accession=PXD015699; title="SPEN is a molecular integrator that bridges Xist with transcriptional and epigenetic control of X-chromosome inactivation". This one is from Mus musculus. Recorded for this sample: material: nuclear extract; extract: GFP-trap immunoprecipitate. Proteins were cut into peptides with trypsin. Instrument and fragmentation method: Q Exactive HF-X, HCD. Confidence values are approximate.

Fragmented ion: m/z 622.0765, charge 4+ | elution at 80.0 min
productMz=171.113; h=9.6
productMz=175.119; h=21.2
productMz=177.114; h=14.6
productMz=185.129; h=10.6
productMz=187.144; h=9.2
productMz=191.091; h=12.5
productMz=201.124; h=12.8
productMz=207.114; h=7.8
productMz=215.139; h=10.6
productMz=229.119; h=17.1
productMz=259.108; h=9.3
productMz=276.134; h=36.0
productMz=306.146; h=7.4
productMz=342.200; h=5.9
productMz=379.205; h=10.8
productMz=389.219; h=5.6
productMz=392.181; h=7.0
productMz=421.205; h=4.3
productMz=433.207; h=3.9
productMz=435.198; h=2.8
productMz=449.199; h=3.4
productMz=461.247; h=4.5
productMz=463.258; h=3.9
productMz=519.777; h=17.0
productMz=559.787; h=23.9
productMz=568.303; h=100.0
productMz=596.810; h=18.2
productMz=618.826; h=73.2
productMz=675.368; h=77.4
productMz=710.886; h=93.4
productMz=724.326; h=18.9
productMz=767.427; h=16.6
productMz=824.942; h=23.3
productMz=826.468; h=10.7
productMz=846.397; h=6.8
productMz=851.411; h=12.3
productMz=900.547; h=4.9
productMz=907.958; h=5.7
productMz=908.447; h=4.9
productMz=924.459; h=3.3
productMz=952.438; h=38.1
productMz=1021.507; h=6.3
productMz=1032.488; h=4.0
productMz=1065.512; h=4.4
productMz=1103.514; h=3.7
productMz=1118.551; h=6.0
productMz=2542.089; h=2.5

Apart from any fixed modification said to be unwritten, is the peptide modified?
No modifications to list.

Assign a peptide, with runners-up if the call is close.
* FQIGDYLDIAITPPNRAPPSSGR 99%

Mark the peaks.
175.119 [y(1)], 519.777 [y(10)++], 568.303 [y(11)++], 379.205 [y(11)+++], 618.826 [y(12)++], 675.368 [y(13)++], 710.886 [y(14)++], 767.427 [y(15)++], 824.942 [y(16)++], 276.134 [b(2)], 389.219 [b(3)], 724.326 [b(6)], 952.438 [b(8)], 1065.512 [b(9)], 924.459 [y(9)-NH3], 1021.507 [y(10)-NH3], 559.787 [y(11)-NH3++], 259.108 [b(2)-NH3], 1118.551 [b(10)-H2O], 171.113 [internal IG], 185.129 [internal IA], 187.144 [internal IT-CO], 201.124 [internal LD-CO], 215.139 [internal IT], 229.119 [internal LD], 342.200 [internal LDI], 392.181 [internal DYL]

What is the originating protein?
Histone deacetylase complex subunit SAP18 (Sap18, O55128), residues 127 to 149; number of other genes with the same peptide: 1.

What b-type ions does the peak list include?
b2, b3, b6, b8 and b9.